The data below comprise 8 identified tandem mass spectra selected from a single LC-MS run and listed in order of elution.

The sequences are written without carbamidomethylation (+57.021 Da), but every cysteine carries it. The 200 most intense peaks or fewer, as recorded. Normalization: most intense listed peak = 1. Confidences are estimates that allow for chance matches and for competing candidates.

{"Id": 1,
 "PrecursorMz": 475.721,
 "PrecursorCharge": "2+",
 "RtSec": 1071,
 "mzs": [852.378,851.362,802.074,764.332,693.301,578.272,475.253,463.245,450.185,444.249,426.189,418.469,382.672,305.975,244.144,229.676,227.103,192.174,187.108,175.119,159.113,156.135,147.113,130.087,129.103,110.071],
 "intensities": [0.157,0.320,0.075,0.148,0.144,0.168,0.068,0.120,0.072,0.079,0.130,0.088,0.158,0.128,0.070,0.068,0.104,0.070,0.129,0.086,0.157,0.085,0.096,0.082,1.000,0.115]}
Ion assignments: 147.113 [y1], 463.245 [y3], 578.272 [y4], 693.301 [y5], 764.332 [y6], 382.672 [y6++], 851.362 [y7], 426.189 [y7++], 187.108 [b2], 129.103 [y1-H2O], 130.087 [y1-NH3], 159.113 [a2]
What it could be:
1. VSADDRCK (prob. 0.99)

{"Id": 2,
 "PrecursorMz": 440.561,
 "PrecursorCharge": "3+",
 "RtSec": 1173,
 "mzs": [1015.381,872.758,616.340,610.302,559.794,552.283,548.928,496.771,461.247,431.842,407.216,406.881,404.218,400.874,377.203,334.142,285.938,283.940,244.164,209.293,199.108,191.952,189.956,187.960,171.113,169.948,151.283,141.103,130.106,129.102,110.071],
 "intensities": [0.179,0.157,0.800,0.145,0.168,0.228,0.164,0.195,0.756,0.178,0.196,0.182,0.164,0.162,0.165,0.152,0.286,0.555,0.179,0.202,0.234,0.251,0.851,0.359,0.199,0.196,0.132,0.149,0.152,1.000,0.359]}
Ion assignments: 616.340 [y5], 377.203 [y6++], 461.247 [y8++], 496.771 [y9++], 406.881 [y11+++], 199.108 [b2], 552.283 [y10-H2O++], 171.113 [a2], 110.071 [Imm-H], 407.216 [y11+++ isotope]
What it could be:
1. TPEAPAHSEKPR (prob. 0.90)

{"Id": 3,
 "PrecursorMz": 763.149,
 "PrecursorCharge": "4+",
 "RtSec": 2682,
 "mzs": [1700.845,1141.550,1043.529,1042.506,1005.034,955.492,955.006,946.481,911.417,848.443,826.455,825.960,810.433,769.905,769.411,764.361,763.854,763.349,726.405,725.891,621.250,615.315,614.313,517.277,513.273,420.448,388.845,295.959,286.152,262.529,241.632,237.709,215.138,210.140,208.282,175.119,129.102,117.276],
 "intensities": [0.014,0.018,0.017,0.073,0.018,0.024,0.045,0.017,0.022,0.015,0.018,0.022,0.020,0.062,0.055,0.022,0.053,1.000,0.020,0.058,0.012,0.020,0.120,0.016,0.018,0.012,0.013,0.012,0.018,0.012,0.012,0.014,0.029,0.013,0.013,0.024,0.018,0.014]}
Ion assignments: 614.313 [y6], 810.433 [y8], 725.891 [y14++], 769.411 [y15++], 513.273 [y15+++], 825.960 [y16++], 955.006 [y18++], 1042.506 [b9], 129.102 [y1-H2O], 946.481 [y18-NH3++], 911.417 [b8-H2O], 215.138 [a2], 286.152 [internal-RE], 615.315 [y6 isotope], 826.455 [y16++ isotope]
What it could be:
1. EINAREESLVEELSPASEKKPVPPSEGK (prob. 0.90)

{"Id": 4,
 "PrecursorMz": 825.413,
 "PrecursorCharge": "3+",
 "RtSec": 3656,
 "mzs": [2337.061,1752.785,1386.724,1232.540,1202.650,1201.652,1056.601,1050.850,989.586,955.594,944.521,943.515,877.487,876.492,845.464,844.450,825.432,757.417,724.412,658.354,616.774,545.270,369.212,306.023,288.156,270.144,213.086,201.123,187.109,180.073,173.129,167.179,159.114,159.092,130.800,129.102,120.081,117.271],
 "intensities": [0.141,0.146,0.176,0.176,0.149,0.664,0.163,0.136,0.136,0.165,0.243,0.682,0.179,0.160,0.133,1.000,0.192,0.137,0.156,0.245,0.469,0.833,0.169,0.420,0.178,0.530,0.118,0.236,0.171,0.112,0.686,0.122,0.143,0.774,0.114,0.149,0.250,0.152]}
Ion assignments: 545.270 [y5], 658.354 [y6], 757.417 [y7], 844.450 [y8], 943.515 [y9], 1056.601 [y10], 1232.540 [b11], 616.774 [b11++], 159.114 [internal-VS-CO], 187.109 [internal-VS], 159.092 [Imm-W], 944.521 [y9 isotope]
What it could be:
1. M(ox)GLKDTPTQEDWLVSVLPEGSR (prob. 0.90)

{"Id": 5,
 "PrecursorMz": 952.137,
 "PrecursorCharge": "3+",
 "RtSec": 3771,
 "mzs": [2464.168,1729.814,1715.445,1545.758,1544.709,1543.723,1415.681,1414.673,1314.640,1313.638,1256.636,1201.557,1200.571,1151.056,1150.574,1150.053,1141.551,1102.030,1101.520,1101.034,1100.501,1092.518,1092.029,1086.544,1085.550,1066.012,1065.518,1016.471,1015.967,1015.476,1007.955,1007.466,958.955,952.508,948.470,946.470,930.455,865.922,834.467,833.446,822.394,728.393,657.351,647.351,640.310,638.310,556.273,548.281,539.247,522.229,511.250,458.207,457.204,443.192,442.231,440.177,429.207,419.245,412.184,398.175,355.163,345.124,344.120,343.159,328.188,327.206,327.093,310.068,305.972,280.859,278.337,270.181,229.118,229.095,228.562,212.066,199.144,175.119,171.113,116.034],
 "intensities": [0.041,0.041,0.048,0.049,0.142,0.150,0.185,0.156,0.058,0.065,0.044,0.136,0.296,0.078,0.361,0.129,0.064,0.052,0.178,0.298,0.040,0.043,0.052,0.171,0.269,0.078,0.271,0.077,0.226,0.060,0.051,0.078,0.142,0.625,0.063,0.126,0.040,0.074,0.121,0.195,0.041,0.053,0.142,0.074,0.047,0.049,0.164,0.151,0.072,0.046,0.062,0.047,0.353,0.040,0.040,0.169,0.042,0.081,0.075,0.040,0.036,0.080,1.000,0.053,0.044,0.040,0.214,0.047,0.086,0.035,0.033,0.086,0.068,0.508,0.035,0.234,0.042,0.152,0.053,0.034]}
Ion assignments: 175.119 [y1], 419.245 [y3], 548.281 [y4], 647.351 [y5], 833.446 [y7], 948.470 [y8], 1085.550 [y9], 1200.571 [y10], 1313.638 [y11], 1414.673 [y12], 1543.723 [y13], 1729.814 [y15], 1015.476 [y18++], 1150.053 [y21++], 229.095 [b2], 344.120 [b3], 457.204 [b4], 556.273 [b5], 930.455 [y8-H2O], 1092.029 [y20-NH3++], 1141.551 [y21-NH3++], 212.066 [b2-NH3], 327.093 [b3-NH3], 440.177 [b4-NH3], 539.247 [b5-NH3], 638.310 [b6-NH3], 429.207 [a4], 946.470 [precursor-NH3+++], 171.113 [internal-VA], 199.144 [internal-VV], 229.118 [internal-DL], 270.181 [internal-VVA], 328.188 [internal-DLV], 343.159 [internal-NDL], 442.231 [internal-NDLV], 345.124 [b3 isotope], 458.207 [b4 isotope], 1086.544 [y9 isotope], 1314.640 [y11 isotope], 1415.681 [y12 isotope]
What it could be:
1. NNDLVVAVNGESVETLDHDSVVEMIR (prob. 0.99)

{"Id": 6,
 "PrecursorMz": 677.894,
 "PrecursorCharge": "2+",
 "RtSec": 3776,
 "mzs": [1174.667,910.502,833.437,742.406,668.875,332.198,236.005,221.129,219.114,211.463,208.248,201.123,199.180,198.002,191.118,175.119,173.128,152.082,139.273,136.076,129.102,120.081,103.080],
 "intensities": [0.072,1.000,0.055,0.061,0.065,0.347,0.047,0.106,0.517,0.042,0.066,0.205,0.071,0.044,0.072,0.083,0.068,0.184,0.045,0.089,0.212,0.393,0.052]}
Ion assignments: 175.119 [y1], 742.406 [y6], 910.502 [y8], 219.114 [b2], 332.198 [b3], 191.118 [a2], 120.081 [Imm-F]
What it could be:
1. FALIPAPELVER (prob. 0.90)

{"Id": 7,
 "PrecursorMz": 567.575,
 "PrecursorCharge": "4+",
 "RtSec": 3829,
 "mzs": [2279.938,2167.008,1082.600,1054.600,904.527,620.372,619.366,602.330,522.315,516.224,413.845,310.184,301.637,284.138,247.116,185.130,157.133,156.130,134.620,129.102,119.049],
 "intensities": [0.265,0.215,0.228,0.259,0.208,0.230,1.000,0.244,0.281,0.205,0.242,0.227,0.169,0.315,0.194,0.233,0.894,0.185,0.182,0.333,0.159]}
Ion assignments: 522.315 [y4], 619.366 [y5], 310.184 [y5++], 904.527 [y7], 185.130 [b2], 1082.600 [b10], 602.330 [y5-NH3], 157.133 [a2], 1054.600 [a10], 284.138 [internal-PW], 620.372 [y5 isotope]
What it could be:
1. AIGSQIRDQLALPWVPPHLR (prob. 0.90)

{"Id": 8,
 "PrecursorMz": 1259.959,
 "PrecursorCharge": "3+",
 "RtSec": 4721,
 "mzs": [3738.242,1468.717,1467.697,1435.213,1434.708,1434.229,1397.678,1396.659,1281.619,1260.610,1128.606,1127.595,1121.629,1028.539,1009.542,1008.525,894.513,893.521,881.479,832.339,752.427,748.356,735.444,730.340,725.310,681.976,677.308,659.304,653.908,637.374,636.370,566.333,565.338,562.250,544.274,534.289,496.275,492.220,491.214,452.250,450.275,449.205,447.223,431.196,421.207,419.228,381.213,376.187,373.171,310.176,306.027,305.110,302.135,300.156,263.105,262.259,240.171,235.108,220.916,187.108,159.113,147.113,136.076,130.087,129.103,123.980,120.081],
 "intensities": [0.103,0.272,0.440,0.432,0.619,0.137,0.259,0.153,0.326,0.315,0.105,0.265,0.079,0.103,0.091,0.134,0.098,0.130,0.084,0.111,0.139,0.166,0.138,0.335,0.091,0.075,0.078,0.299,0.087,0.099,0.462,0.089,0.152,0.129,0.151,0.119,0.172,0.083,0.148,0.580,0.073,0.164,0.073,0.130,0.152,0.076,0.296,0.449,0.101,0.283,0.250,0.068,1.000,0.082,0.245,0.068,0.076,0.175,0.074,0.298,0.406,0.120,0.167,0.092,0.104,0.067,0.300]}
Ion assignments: 147.113 [y1], 310.176 [y2], 381.213 [y3], 452.250 [y4], 565.338 [y5], 636.370 [y6], 735.444 [y7], 893.521 [y9], 1008.525 [y10], 1121.629 [y11], 1396.659 [y13], 1467.697 [y14], 1434.229 [y27++], 187.108 [b2], 302.135 [b3], 449.205 [b4], 677.308 [b6], 748.356 [b7], 129.103 [y1-H2O], 130.087 [y1-NH3], 431.196 [b4-H2O], 544.274 [b5-H2O], 659.304 [b6-H2O], 730.340 [b7-H2O], 159.113 [a2], 421.207 [a4], 235.108 [internal-AY], 263.105 [internal-DF], 300.156 [internal-LDA], 373.171 [internal-SVAD], 376.187 [internal-DFL], 419.228 [internal-LAAY], 447.223 [internal-FLDA], 491.214 [internal-DFLD], 496.275 [internal-PGILD], 120.081 [Imm-F], 136.076 [Imm-Y], 492.220 [internal-DFLD isotope], 637.374 [y6 isotope]
What it could be:
1. SVDFLDAYPGILDQKFEVSSVADCLDSAVALAAYK (prob. 0.99)

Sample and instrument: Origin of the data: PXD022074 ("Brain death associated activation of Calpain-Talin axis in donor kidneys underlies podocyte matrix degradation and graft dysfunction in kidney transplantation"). The material is from Homo sapiens. Sample details: run type: fraction series; material: kidney cortex biopsy, pooled; fraction: gel slice 10. The protein sample was treated with trypsin for digestion. Instrument used: Q Exactive HF.